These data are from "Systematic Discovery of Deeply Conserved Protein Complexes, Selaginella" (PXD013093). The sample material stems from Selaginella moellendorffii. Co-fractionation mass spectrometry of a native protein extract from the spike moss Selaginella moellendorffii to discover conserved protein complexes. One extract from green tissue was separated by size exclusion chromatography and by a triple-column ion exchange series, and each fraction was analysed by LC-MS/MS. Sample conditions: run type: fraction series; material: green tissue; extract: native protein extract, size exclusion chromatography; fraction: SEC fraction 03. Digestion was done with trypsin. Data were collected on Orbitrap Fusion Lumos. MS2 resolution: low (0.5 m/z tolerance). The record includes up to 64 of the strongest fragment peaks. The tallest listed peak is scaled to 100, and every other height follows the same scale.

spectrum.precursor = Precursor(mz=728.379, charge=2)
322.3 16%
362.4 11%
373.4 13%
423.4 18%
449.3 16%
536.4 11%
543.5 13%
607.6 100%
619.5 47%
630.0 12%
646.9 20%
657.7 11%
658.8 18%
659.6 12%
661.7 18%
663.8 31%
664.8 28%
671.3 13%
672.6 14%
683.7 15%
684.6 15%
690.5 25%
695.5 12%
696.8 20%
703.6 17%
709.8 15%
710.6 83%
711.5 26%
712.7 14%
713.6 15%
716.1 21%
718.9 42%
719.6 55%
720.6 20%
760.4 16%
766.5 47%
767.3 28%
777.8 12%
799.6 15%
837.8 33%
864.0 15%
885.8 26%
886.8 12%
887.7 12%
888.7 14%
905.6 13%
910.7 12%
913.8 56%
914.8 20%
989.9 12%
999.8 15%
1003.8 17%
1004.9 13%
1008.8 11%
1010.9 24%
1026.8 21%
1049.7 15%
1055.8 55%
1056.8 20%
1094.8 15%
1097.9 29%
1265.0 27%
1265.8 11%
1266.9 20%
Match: SGDVALFFGLSGTGK
ID confidence: 0.99
Elemental formula: C66H102N16O21
Calculated monoisotopic mass: 1454.7405 Da
Cleavages seen: 7 of 14
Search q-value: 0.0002
Observed mass: 1454.743 Da
Order not fixed by the main ion series: S1-V4, G9-L10, G12-K15
Interpreted peaks: {"913.8": "y9", "719.6": "p-H2O 2+", "619.5": "y7", "766.5": "y8", "837.8": "b8", "1097.9": "y11", "767.3": "y8 isotope", "690.5": "b7", "1026.8": "y10", "914.8": "y9 isotope", "449.3": "y5", "1094.8": "b11", "672.6": "b7-H2O", "543.5": "b6", "362.4": "y4", "1008.8": "y10-H2O"}